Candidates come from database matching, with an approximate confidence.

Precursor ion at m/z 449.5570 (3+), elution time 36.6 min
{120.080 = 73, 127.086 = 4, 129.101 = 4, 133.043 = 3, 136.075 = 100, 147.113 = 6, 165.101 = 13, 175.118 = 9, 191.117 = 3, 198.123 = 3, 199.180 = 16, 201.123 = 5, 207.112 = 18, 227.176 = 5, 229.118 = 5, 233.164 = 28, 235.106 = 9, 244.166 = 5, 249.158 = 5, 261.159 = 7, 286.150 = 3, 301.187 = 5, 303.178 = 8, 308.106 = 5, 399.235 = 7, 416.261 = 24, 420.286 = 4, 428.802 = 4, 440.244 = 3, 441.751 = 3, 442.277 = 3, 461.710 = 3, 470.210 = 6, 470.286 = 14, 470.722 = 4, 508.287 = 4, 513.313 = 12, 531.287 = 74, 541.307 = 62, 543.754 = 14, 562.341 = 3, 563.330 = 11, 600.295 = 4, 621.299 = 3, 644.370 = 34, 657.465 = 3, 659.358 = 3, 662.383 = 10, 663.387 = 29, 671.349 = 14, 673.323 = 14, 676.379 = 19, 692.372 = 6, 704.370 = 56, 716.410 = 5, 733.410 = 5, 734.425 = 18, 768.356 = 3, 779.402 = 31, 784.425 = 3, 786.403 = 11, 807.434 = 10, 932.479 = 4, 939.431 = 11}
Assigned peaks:
120.080 imm F
129.101 y1-H2O+
133.043 imm C(cam)
136.075 imm Y
147.113 y1+
233.164 a2+
244.166 y2+
261.159 b2+
461.710 y7-NH3++
543.754 y8++
563.330 y4+
600.295 y9++
692.372 y5+
779.402 y6+
939.431 y7+
Assignment: FLFC(cam)SEYRPK
Posterior probability: 0.99
Modified residues: carbamidomethylation on C4; Elemental formula: C63H91N15O16S; Matched intensity: 34%; Backbone bonds with an ion: 8 of 9; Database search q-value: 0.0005; Measured neutral mass: 1345.649 Da

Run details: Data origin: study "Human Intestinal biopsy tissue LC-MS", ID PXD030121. The specimen is from Homo sapiens. Proteomic analysis of colon biopsy tissue from ulcerative colitis patients, comparing responders and non-responders to infliximab, and severe versus mild disease without infliximab history. The aim is to identify candidate drug targets and predictors of non-response to infliximab. Experimental condition: material: colon biopsy tissue; clinical group: severe ulcerative colitis; treatment: none (no infliximab history). Peptides were generated by digestion with trypsin. Precursors were fragmented using HCD; instrument: Orbitrap Exploris 480.